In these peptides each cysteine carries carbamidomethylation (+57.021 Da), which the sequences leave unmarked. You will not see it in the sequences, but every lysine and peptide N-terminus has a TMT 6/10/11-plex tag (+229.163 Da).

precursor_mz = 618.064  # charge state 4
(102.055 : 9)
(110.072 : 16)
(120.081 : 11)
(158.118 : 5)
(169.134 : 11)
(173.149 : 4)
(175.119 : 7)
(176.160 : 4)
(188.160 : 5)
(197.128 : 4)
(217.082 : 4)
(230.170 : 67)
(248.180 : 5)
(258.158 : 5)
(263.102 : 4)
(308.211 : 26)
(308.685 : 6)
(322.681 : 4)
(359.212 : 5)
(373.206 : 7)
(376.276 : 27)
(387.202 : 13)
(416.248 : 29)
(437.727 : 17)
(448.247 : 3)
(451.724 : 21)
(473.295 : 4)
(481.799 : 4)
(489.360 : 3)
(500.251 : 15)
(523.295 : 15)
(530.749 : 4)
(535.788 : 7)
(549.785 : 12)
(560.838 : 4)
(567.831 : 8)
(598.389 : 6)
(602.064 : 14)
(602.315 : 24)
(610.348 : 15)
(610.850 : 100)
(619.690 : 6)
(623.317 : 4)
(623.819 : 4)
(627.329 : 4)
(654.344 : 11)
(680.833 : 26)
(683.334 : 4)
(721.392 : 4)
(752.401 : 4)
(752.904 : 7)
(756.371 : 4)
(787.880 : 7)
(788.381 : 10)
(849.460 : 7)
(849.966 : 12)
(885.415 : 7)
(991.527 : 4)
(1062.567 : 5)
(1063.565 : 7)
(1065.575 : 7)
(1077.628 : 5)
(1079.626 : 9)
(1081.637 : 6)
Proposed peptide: EREEEPVFDVDSEM[+15.9949]RK 0.99
Mods: oxidation on M14
Chemical formula: C99[13C]8H171N25[15N]2O37S
Calculated monoisotopic mass: 2468.2259 Da
Explained intensity: 46%
Bond coverage: 11 of 15
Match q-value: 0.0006
Protein: Titin (Ttn, A2ASS6)
Taxon: Mus musculus
Stretches of unproven order: V10-D11, S12-R15
Fragment ions: 102.055 imm E, 120.081 imm F, 230.170 tag ion, 258.158 b2 2+, 322.681 b3 2+, 359.212 b1, 376.276 y1, 387.202 b4 2+, 416.248 y5-CH4SO 2+, 448.247 y5 2+, 451.724 b5 2+, 500.251 b6 2+, 549.785 b7 2+, 602.064 p-CH4SO 4+, 602.315 p-CH4SO 4+ 13C, 623.317 b8 2+, 623.819 b8 2+ 13C, 627.329 b3-NH3, 680.833 b9 2+, 756.371 b4-NH3, 787.880 b11 2+, 788.381 b11 2+ 13C, 885.415 b5-NH3

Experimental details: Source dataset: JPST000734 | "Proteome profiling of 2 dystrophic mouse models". Sample organism: Mus musculus. Conditions of this sample: strain: C57BL/6 background; material: tibialis anterior muscle; health: mixed: healthy and Duchenne muscular dystrophy models; multiplexed genotypes: wild type, mdx, mdx52 (3 mice each); fraction: IEF fraction 53. Proteolysis: trypsin. MS/MS on Q Exactive, fragmentation by HCD.